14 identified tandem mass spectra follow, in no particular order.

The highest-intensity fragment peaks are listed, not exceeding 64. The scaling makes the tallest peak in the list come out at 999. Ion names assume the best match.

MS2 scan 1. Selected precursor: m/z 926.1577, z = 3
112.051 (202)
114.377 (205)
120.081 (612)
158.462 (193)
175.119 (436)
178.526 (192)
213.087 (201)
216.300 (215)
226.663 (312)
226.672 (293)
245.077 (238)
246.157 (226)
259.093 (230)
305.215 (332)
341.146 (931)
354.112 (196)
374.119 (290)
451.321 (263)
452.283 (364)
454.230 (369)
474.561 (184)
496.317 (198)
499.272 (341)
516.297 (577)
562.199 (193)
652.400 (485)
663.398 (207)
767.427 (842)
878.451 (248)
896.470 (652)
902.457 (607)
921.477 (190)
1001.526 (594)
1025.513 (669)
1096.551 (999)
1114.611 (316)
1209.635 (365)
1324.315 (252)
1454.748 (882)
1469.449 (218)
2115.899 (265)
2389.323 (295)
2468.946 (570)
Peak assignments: immonium F at 120.081; y1 at 175.119; internal PD at 213.087; internal DE at 245.077; internal EE at 259.093; intact tag at 305.215; internal PDQ at 341.146; internal DEE at 374.119; b1 at 452.283; internal LPDQ at 454.230; y4-NH3 at 499.272; y4 at 516.297; b3 at 652.400; b4 at 767.427; b5-H2O at 878.451; b5 at 896.470; y8 at 902.457; y9 at 1001.526; b6 at 1025.513; b7 at 1096.551; y10 at 1114.611; b8 at 1209.635; y13 at 1454.748
Plausible peptides:
1) [TMTpro]-FSLDEEAILPDQIVCSPVPMLR (99%)
Mods: a TMTpro tag on the N-terminus | Molecular formula: C118[13C]7H203N27[15N]2O37S2 | Calculated monoisotopic mass: 2775.4512 Da

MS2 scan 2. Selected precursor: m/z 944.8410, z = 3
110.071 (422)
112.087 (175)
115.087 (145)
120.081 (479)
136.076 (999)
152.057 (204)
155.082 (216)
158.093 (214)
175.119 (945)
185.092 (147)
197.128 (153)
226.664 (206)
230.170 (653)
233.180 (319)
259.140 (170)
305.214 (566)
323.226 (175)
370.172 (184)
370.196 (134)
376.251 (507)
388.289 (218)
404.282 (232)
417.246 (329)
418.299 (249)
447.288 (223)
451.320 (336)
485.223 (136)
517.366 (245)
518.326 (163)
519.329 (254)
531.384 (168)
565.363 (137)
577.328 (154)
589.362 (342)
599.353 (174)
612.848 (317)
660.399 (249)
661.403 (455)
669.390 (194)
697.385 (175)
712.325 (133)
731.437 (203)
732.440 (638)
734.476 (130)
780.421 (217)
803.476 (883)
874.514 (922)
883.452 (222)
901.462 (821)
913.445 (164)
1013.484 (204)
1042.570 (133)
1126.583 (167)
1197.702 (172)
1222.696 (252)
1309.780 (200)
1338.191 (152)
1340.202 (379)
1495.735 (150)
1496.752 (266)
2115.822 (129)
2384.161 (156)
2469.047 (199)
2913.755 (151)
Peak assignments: immonium R-NH3 at 112.087; immonium Y at 136.076; y1-NH3 at 158.093; y1 at 175.119; intact tag at 305.214; internal PSGQ at 370.172; b1 at 418.299; b2 at 531.384; b7²⁺ at 577.328; b8²⁺ at 612.848; b9²⁺ at 669.390; y6 at 712.325; y9 at 1013.484; y10 at 1126.583; y14 at 1495.735
Plausible peptides:
1) [TMTpro]-LLRYESSALPSGQLTSLSEYASR (90%)
Mods: a TMTpro tag on the N-terminus | Molecular formula: C118[13C]7H203N31[15N]2O41 | Calculated monoisotopic mass: 2831.4990 Da

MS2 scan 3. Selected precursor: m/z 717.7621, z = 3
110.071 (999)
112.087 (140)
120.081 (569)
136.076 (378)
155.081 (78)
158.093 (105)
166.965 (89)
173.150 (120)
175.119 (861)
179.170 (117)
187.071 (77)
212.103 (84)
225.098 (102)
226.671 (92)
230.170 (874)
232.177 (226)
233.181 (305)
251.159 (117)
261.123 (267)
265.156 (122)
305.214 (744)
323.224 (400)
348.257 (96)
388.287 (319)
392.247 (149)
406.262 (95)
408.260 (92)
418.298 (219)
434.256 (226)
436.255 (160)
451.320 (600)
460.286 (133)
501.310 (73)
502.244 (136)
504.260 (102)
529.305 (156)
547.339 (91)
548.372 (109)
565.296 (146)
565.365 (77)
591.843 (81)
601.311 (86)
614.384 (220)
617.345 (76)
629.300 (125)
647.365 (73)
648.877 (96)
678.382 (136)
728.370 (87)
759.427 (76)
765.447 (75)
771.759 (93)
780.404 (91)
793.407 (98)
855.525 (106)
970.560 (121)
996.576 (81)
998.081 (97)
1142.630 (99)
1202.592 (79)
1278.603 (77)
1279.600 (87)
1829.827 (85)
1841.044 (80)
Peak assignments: immonium Y at 136.076; intact tag at 305.214; a1 at 408.260; b1 at 436.255; y1 at 451.320; b2 at 565.296; y2 at 614.384; b6²⁺ at 648.877; b3 at 678.382; y4 at 855.525; y5 at 970.560
Plausible peptides:
1) [TMTpro]-MELK[TMTpro]ADQLYK[TMTpro] (99%)
Mods: a TMTpro tag on the N-terminus, a TMTpro tag on K4 and a TMTpro tag on K10 | Molecular formula: C79[13C]21H166N16[15N]6O26S | Calculated monoisotopic mass: 2150.2591 Da

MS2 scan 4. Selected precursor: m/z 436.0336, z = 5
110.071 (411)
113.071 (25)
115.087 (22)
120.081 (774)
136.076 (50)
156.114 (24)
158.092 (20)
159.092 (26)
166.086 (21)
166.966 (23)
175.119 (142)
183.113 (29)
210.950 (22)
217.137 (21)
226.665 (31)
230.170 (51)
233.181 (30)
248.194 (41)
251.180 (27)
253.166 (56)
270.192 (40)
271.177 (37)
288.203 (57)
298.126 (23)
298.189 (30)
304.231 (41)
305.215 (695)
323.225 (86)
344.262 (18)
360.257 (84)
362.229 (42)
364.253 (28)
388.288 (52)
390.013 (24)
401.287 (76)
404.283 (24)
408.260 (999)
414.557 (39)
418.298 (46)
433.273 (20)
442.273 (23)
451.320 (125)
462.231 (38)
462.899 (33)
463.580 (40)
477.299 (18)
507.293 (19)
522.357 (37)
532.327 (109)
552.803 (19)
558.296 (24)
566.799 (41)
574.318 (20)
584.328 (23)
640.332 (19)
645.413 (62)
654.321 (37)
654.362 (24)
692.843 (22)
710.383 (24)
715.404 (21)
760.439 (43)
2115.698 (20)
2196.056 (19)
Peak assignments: immonium H at 110.071; immonium F at 120.081; y1-NH3 at 158.092; y1 at 175.119; y2-H2O at 270.192; y2-NH3 at 271.177; y2 at 288.203; intact tag at 305.215; y3 at 401.287; y4 at 532.327; b9²⁺ at 640.332; y5 at 645.413; y6 at 760.439
Plausible peptides:
1) [TMTpro]-FLRPGDDSSHDLMLLR (90%)
Mods: a TMTpro tag on the N-terminus | Molecular formula: C89[13C]7H155N25[15N]2O28S | Calculated monoisotopic mass: 2175.1431 Da

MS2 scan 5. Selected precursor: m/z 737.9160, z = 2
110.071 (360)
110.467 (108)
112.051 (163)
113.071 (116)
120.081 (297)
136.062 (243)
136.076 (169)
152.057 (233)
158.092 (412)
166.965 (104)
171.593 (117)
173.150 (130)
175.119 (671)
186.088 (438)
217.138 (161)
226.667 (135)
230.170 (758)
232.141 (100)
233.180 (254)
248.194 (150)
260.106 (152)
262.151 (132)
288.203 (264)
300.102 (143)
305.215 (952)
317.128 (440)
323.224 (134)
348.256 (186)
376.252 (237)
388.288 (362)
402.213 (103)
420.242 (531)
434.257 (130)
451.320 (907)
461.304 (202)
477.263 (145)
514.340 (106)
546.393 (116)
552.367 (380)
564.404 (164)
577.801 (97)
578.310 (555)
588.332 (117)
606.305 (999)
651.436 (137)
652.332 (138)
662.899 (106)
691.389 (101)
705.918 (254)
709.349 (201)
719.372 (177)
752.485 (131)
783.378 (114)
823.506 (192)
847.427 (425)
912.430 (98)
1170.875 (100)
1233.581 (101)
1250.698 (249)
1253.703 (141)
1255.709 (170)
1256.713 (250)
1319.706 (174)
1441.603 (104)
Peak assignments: intact tag at 305.215; a1 at 348.256; b1 at 376.252; y1 at 451.320; y2-H2O at 546.393; y2 at 564.404; b3-CH4SO at 588.332; b3 at 652.332; parent-CH4SO²⁺ at 705.918; b4-CH4SO at 719.372; b4 at 783.378; y4 at 823.506; b5-CH4SO at 847.427
Plausible peptides:
1) [TMTpro]-AM[Oxidation]EMQIK[TMTpro] (90%)
Mods: a TMTpro tag on the N-terminus, oxidation on M2 and a TMTpro tag on K7 | Molecular formula: C51[13C]14H113N11[15N]4O18S2 | Calculated monoisotopic mass: 1473.8181 Da

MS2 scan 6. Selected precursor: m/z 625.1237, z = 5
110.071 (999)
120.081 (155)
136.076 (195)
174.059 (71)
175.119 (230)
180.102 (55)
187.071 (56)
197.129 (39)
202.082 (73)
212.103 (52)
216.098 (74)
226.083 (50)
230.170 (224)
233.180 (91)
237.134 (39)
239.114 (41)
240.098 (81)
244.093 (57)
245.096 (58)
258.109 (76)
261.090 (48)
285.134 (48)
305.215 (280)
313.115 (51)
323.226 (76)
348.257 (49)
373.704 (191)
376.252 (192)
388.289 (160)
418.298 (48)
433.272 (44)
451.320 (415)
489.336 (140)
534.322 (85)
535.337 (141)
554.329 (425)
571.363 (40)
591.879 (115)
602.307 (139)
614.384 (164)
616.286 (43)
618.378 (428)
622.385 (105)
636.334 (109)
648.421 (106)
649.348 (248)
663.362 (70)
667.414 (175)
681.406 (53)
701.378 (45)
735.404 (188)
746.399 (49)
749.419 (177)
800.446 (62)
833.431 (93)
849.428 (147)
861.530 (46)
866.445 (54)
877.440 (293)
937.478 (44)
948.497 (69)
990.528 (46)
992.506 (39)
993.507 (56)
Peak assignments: immonium H at 110.071; immonium F at 120.081; y1 at 175.119; internal GEA-H2O at 240.098; internal GEA at 258.109; intact tag at 305.215; a1 at 348.257; b1 at 376.252; b3 at 534.322; b4 at 663.362; b6 at 849.428; b7 at 948.497
Plausible peptides:
1) [TMTpro]-ATGEADVHFETHEDAVAAMLK[TMTpro]DR (90%)
Mods: a TMTpro tag on the N-terminus and a TMTpro tag on K21 | Molecular formula: C122[13C]14H215N33[15N]4O44S | Calculated monoisotopic mass: 3120.5795 Da

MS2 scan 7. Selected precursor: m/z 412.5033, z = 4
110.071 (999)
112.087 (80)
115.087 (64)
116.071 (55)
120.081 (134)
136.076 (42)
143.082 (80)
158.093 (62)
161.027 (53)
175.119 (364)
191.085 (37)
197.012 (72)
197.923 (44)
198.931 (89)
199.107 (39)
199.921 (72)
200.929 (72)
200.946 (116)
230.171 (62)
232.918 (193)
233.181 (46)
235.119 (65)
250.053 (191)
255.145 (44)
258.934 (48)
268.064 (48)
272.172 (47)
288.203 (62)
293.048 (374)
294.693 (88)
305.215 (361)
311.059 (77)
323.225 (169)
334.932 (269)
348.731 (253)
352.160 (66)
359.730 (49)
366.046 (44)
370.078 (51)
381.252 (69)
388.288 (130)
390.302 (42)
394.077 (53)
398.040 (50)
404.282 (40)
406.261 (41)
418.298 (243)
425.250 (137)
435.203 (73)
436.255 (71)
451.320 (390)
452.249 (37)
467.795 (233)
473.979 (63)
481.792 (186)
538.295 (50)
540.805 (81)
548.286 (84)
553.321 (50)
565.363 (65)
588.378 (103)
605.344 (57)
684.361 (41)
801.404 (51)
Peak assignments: immonium H at 110.071; immonium R-NH3 at 112.087; y2²⁺ at 294.693; intact tag at 305.215; b4²⁺ at 359.730; b1 at 406.261; b5²⁺ at 425.250; y1 at 451.320; b6²⁺ at 481.792; y2 at 588.378
Plausible peptides:
1) [TMTpro]-TVRGMLPHK[TMTpro] (98%)
Mods: a TMTpro tag on the N-terminus and a TMTpro tag on K9 | Molecular formula: C61[13C]14H129N17[15N]4O17S | Calculated monoisotopic mass: 1645.9947 Da

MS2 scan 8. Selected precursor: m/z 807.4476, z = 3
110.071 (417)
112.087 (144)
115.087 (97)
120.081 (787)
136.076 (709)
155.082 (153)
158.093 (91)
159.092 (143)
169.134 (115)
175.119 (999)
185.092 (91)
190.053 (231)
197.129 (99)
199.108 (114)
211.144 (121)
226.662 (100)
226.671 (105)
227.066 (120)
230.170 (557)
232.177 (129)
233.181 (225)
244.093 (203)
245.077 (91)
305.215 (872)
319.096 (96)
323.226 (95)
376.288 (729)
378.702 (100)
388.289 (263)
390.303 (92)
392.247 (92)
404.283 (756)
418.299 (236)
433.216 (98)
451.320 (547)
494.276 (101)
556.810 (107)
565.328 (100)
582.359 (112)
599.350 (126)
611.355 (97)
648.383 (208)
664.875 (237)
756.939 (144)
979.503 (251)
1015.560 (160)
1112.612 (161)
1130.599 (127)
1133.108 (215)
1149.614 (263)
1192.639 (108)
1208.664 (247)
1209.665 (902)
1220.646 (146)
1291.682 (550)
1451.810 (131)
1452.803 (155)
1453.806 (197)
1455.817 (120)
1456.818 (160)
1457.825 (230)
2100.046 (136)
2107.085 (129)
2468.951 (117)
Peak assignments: immonium R-NH3 at 112.087; immonium F at 120.081; immonium Y at 136.076; y1-NH3 at 158.093; y1 at 175.119; intact tag at 305.215; b5²⁺ at 565.328; y6 at 648.383; b8²⁺ at 664.875; b10²⁺ at 756.939; y9 at 979.503; y11 at 1149.614; y12 at 1220.646; y13 at 1291.682
Plausible peptides:
1) [TMTpro]-GYGK[TMTpro]DAAGIAMEAIAFAR (90%)
Mods: a TMTpro tag on the N-terminus and a TMTpro tag on K4 | Molecular formula: C96[13C]14H176N24[15N]4O30S | Calculated monoisotopic mass: 2419.3179 Da

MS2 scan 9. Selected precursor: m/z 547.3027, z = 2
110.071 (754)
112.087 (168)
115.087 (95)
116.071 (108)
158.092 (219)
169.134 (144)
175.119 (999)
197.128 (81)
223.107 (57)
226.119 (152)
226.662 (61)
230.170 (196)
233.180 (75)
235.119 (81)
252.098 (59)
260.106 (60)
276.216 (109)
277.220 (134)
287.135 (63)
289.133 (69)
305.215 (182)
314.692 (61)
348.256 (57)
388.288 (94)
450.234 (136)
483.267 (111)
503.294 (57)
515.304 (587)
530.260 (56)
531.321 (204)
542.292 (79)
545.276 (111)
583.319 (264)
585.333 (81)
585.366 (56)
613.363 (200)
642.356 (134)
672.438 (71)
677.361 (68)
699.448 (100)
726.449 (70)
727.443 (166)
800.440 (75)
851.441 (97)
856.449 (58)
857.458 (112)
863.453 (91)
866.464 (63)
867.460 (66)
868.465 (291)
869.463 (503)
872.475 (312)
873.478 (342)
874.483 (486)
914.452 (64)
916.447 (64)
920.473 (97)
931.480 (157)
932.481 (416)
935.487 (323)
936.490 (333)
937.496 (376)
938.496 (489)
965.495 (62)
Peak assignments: immonium R-NH3 at 112.087; y1-NH3 at 158.092; y1 at 175.119; y2-NH3 at 287.135; intact tag at 305.215; parent-CH4SO²⁺ at 515.304; y5 at 585.333; b4-CH4SO at 613.363; y6 at 642.356; b4 at 677.361; b5-CH4SO at 726.449
Plausible peptides:
1) [TMTpro]-M[Oxidation]GPAIER (90%)
Mods: a TMTpro tag on the N-terminus and oxidation on M1 | Molecular formula: C40[13C]7H81N11[15N]2O14S | Calculated monoisotopic mass: 1092.5922 Da

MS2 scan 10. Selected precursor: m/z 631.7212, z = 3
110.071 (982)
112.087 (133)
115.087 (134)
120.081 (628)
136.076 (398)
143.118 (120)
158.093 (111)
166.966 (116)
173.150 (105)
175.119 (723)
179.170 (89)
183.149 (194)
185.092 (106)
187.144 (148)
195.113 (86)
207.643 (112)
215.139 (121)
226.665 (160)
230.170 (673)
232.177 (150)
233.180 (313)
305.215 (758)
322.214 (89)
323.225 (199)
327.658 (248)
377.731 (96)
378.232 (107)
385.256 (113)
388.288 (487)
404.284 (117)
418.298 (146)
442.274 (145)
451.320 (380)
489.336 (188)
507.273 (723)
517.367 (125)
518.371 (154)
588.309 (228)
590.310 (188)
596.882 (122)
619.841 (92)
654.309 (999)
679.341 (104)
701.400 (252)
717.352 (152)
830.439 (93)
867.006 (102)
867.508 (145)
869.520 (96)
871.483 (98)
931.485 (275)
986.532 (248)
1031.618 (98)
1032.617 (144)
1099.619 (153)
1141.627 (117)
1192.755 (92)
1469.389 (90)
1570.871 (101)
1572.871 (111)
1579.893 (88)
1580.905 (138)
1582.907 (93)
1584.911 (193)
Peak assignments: immonium F at 120.081; intact tag at 305.215; y1 at 451.320; b6²⁺ at 596.882; y3 at 701.400; y6 at 986.532; y7 at 1099.619; b6 at 1192.755
Plausible peptides:
1) [TMTpro]-GK[TMTpro]IGLDFCK[TMTpro] (90%)
Mods: a TMTpro tag on the N-terminus, a TMTpro tag on K2 and a TMTpro tag on K9 | Molecular formula: C68[13C]21H148N14[15N]6O21S | Calculated monoisotopic mass: 1892.1375 Da

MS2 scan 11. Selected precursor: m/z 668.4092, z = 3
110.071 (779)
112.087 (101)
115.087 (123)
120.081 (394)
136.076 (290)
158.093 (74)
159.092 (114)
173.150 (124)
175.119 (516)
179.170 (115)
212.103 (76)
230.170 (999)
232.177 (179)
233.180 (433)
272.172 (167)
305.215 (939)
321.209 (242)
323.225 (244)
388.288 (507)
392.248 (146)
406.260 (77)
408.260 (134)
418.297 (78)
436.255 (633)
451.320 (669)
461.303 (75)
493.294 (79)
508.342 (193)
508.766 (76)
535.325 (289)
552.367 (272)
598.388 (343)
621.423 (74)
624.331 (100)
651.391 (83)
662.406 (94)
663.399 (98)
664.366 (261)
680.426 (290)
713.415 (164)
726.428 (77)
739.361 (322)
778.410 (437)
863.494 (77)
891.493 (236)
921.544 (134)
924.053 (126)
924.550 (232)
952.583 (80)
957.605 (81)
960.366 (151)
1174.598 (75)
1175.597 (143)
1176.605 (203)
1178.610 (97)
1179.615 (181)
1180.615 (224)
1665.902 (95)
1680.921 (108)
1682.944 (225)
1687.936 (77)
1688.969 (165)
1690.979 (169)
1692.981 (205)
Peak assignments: intact tag at 305.215; a1 at 408.260; b1 at 436.255; y1 at 451.320; b2 at 535.325; y2 at 552.367; b6²⁺ at 662.406; y3-NH3 at 663.399; b3 at 664.366; y3 at 680.426; b7²⁺ at 726.428; b4 at 778.410; a5 at 863.494; b5 at 891.493
Plausible peptides:
1) [TMTpro]-MVENIK[TMTpro]QTK[TMTpro] (99%)
Mods: a TMTpro tag on the N-terminus, a TMTpro tag on K6 and a TMTpro tag on K9 | Molecular formula: C70[13C]21H158N16[15N]6O24S | Calculated monoisotopic mass: 2002.2067 Da

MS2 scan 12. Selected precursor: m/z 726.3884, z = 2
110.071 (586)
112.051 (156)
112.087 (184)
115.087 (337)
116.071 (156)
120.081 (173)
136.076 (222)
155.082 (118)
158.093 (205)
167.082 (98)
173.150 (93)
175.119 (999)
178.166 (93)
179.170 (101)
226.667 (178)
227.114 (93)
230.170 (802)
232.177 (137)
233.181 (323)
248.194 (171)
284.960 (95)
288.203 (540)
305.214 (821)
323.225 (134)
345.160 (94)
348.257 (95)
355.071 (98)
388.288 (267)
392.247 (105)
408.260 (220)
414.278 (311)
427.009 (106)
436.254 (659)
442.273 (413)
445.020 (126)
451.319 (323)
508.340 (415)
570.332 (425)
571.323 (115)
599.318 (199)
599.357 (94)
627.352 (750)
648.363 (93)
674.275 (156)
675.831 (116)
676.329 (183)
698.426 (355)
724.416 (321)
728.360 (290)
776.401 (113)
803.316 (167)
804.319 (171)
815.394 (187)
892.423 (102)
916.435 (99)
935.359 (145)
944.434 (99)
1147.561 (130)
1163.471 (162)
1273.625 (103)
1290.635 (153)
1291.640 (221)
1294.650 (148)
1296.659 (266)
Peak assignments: immonium Y at 136.076; intact tag at 305.214; a1 at 408.260; b1 at 436.254; y1 at 451.319; y2 at 508.340; a2 at 571.323; b2 at 599.318; y4 at 724.416; b3 at 728.360; b4 at 815.394; a5 at 916.435; b5 at 944.434
Plausible peptides:
1) [TMTpro]-MYESEGK[TMTpro] (99%)
Mods: a TMTpro tag on the N-terminus and a TMTpro tag on K7 | Molecular formula: C51[13C]14H104N10[15N]4O20S | Calculated monoisotopic mass: 1450.7623 Da

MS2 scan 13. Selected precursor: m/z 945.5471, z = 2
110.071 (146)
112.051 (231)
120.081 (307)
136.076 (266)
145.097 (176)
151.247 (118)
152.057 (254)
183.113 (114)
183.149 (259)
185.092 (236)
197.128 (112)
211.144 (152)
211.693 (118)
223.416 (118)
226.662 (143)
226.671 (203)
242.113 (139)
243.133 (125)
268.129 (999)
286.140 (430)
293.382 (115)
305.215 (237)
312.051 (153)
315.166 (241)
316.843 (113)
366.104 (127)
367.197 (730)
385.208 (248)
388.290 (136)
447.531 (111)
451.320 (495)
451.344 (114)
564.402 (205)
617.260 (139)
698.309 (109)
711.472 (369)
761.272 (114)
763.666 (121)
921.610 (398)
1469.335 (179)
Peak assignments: immonium F at 120.081; internal PI-CO at 183.149; b2 at 185.092; internal PI at 211.144; internal LE at 243.133; b3-H2O at 268.129; b3 at 286.140; intact tag at 305.215; internal TVN at 315.166; b4-H2O at 367.197; b4 at 385.208; y1 at 451.320; y2 at 564.402; y3 at 711.472; y5 at 921.610
Plausible peptides:
1) [Acetyl]-AATVNLELDPIFLK[TMTpro] (99%)
Mods: acetylation on the N-terminus and a TMTpro tag on K14 | Molecular formula: C82[13C]7H145N17[15N]2O25 | Calculated monoisotopic mass: 1889.0835 Da

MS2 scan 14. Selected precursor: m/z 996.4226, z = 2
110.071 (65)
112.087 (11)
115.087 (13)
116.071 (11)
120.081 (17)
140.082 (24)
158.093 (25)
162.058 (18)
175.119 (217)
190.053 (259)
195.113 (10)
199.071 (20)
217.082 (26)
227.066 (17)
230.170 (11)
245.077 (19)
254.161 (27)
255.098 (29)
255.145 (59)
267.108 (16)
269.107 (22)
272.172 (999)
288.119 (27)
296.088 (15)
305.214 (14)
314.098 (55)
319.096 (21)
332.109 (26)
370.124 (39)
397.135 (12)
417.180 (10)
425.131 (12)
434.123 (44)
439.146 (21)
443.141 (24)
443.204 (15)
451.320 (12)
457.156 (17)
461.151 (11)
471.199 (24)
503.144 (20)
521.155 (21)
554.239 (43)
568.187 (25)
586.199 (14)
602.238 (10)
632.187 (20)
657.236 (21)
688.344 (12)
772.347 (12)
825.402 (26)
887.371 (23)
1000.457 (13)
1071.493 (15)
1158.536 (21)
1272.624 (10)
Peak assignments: immonium H at 110.071; immonium R-NH3 at 112.087; immonium F at 120.081; y1-NH3 at 158.093; a1 at 162.058; y1 at 175.119; b1 at 190.053; internal SE-H2O at 199.071; internal SE at 217.082; internal ED-H2O at 227.066; internal ED at 245.077; y2-H2O at 254.161; b2-CH4SO at 255.098; y2-NH3 at 255.145; internal EH at 267.108; internal HM at 269.107; y2 at 272.172; internal SEA at 288.119; internal EDS-H2O at 314.098; b2 at 319.096; internal EDS at 332.109; b3-CH4SO at 370.124; internal MGLD at 417.180; b3 at 434.123; b4-CH4SO at 457.156; internal EDSE at 461.151; internal GFEH at 471.199; b4-H2O at 503.144; b4 at 521.155; b5-CH4SO at 586.199; b5-H2O at 632.187; b6-CH4SO at 657.236; y6 at 688.344; y7 at 825.402; y10 at 1158.536
Plausible peptides:
1) [Acetyl]-M[Oxidation]EDSEALGFEHMGLDPR (99%)
Mods: acetylation on the N-terminus and oxidation on M1 | Molecular formula: C83H126N22O31S2 | Calculated monoisotopic mass: 1990.8401 Da

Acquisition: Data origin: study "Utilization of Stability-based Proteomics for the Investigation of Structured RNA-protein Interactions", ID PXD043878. Sample source (organism): Homo sapiens. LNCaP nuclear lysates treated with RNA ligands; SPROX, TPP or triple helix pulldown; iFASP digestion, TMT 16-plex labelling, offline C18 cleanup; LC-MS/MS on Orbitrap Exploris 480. Sample conditions: strain: LNCaP; material: nuclear lysate. Digestion: trypsin. Acquisition details: instrument Orbitrap Exploris 480, fragmentation HCD.